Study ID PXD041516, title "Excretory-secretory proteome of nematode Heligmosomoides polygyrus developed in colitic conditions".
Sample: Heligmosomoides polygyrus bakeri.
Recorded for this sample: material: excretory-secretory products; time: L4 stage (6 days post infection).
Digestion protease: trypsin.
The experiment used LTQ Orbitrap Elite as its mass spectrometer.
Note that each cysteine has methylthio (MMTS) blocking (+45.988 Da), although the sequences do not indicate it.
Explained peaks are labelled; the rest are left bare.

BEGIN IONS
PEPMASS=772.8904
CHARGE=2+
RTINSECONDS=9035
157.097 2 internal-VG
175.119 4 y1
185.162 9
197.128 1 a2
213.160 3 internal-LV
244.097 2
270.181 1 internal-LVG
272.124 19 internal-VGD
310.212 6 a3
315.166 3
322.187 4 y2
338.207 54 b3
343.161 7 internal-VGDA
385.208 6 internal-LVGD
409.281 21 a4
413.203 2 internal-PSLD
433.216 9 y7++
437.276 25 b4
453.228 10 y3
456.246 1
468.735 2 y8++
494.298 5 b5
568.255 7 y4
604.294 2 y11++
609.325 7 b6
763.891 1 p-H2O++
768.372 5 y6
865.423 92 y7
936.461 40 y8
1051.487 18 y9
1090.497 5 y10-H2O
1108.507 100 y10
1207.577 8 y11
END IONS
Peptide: [Gln->pyro-Glu]-QILVGDAPSLDMFR
Conf.: high, 99%
Alternative assignments: none
Modified residues: cyclisation to pyroglutamate on the N-terminus
Monoisotopic mass: 1543.7705 Da
Explained intensity: 97%
Bond coverage: 10 of 13
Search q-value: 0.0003
Order not fixed by the main ion series: Q1-L3, S9-L10